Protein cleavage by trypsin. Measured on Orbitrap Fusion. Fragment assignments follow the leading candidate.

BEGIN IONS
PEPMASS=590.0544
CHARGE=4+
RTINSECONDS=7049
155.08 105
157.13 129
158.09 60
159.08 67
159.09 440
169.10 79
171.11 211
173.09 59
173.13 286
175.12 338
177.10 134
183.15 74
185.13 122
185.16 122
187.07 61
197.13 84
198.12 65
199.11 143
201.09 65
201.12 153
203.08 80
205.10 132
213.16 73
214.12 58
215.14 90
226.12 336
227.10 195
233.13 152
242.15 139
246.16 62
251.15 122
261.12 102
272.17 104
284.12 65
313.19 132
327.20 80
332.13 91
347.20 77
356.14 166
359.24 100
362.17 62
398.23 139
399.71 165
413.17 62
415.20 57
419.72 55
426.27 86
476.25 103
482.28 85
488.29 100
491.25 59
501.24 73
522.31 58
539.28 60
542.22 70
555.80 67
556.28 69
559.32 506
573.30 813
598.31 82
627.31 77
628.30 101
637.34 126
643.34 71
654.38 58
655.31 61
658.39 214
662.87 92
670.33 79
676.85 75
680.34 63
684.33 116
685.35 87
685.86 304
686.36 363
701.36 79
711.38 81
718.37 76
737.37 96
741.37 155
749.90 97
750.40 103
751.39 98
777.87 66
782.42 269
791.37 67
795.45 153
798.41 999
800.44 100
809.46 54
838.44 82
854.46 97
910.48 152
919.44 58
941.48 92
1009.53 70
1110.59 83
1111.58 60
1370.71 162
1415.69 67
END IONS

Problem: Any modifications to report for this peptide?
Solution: Modifications to report: none.

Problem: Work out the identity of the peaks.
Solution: 559.32: y(5) | 159.09: immonium W | 686.36: y(12)^2+ 13C | 175.12: y(1) | 685.86: y(12)^2+ | 658.39: y(6) | 356.14: int. PEE | 1370.71: y(12) | 795.45: y(7) | 910.48: y(8) | 398.23: y(7)^2+ | 177.10: a(2) | 205.10: b(2) | 637.34: y(11)^2+ | 750.40: y(13)^2+ 13C | 488.29: y(4) | 359.24: y(3) | 749.90: y(13)^2+ | 737.37: y(19)^3+ | 1110.59: y(10) | 718.37: y(18)^3+ | 676.85: y(12)-H2O^2+ | 1009.53: y(9) | 542.22: b(5)-H2O | 555.80: y(10)^2+ | 284.12: int. GPE | 413.17: int. GPEE | 246.16: y(2) | 362.17: int. PYT | 655.31: int. PEEWL | 158.09: y(1)-NH3

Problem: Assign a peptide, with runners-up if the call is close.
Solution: {"FGPEEWLKPYTVDHVAELAR": "99%"}
Likely interfering peptide: VAAAILDWMPQPETAR, 3+, precursor 590.31. Ions: 171.11: b(2) | 242.15: b(3) | 313.19: b(4) | 347.20: y(3) | 426.27: b(5) | 573.30: y(5) | 654.38: b(7) | 701.36: y(6) | 798.41: y(7)